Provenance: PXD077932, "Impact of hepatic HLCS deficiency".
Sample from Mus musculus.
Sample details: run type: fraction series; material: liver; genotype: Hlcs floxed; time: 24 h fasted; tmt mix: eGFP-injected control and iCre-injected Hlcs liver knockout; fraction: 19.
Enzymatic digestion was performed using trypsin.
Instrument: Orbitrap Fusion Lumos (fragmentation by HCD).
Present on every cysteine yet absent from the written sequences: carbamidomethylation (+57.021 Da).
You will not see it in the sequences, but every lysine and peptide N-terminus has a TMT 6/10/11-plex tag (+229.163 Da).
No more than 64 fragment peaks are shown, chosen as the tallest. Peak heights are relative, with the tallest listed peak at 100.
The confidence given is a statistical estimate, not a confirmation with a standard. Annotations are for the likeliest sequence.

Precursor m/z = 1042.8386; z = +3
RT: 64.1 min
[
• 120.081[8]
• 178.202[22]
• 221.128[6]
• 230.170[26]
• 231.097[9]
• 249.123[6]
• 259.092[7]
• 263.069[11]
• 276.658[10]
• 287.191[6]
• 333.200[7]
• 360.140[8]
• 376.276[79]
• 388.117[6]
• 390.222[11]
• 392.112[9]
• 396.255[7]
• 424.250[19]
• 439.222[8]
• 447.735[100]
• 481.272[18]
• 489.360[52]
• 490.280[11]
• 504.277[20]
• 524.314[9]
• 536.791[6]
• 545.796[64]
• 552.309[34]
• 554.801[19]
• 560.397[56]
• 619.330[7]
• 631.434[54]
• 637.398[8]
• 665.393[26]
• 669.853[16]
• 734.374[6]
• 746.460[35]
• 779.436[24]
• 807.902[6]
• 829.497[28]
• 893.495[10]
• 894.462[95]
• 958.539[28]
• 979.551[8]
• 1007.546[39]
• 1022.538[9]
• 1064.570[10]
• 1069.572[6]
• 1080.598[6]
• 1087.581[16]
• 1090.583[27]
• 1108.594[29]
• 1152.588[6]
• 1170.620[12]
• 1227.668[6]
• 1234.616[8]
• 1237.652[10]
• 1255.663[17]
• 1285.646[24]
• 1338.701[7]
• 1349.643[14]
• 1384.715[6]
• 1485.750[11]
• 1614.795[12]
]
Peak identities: y1 at 376.28 | y2 at 489.36 | y3 at 560.40 | y4 at 631.43 | y5 at 746.46 | y6 at 893.50 | y7 at 1022.54 | b1 at 287.19 | b2 at 424.25 | b3 at 481.27 | b4 at 552.31 | b4^2+ at 276.66 | b5 at 665.39 | b5^2+ at 333.20 | b6 at 779.44 | b6^2+ at 390.22 | b7 at 894.46 | b7^2+ at 447.74 | b8 at 1007.55 | b8^2+ at 504.28 | b9 at 1108.59 | b9^2+ at 554.80 | b10 at 1255.66 | b12 at 1485.75 | b13 at 1614.80 | b13^2+ at 807.90 | y6-64 at 829.50 | y7-64 at 958.54 | y8-64 at 1087.58 | y9-64 at 1234.62 | y10-64 at 1349.64 | b7-17^2+ at 439.22 | b9-18 at 1090.58 | b9-18^2+ at 545.80 | b10-18 at 1237.65 | b10-18^2+ at 619.33 | b11-18 at 1338.70 | b11-18^2+ at 669.85 | b12-18^2+ at 734.37 | a2 at 396.26 | a4 at 524.31 | a5 at 637.40 | a8 at 979.55 | a9 at 1080.60 | a10 at 1227.67 | int. TF-28 at 221.13 | int. TE at 231.10 | int. TF at 249.12 | int. EE at 259.09 | int. DM[Oxidation] at 263.07 | int. TEE at 360.14 | int. DM[Oxidation]E at 392.11 | Imm-F at 120.08 | intact tag at 230.17
Proposed sequence: GHGALNDLTFTEEVDM[Oxidation]EEM[Oxidation]DAALK
Estimated probability: 99%
Mods: oxidation on M16 and oxidation on M19
Elemental formula: C127[13C]8H214N30[15N]2O48S2
Theoretical neutral mass: 3125.4939 Da
Backbone bonds with an ion: 19 of 23